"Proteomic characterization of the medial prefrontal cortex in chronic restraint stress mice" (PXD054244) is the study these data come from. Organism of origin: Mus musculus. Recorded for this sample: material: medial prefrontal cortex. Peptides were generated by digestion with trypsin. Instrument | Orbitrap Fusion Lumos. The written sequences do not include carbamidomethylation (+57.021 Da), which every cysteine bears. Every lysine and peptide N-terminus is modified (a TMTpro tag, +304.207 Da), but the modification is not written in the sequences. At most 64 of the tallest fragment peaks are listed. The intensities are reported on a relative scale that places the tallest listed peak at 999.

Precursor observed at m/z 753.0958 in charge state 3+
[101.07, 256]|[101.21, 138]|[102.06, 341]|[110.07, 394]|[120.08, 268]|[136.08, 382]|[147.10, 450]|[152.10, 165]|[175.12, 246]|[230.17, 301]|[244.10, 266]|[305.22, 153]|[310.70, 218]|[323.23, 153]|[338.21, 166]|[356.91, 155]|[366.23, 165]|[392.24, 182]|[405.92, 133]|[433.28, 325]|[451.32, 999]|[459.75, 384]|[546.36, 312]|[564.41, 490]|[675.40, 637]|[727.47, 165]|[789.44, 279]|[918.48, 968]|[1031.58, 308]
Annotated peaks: 451.32 -> y1 +K | 564.41 -> y2 +L | 727.47 -> y3 +Y | 433.28 -> b1 +Q | 546.36 -> b2 +L | 675.40 -> b3 +E | 789.44 -> b4 +N | 918.48 -> b5 +E | 1031.58 -> b6 +L | 244.10 -> internal EN | 101.07 -> Q immonium | 102.06 -> E immonium | 136.08 -> Y immonium | 305.22 -> whole tag
Interpretation: QLENELQLEEYLK
Probability correct: 99%
Lower-ranked matches: nothing close
Modified residues: only the fixed ones
Formula: C89[13C]14H167N19[15N]4O32
Calculated monoisotopic mass: 2256.2499 Da
Mass error: +7.0 ppm
Explained intensity: 63%
Backbone bonds with an ion: 9 of 12
Source protein: Dystrobrevin alpha (Dtna, Q9D2N4)
Taxon: Mus musculus
Precursor neutral mass: 2256.266 Da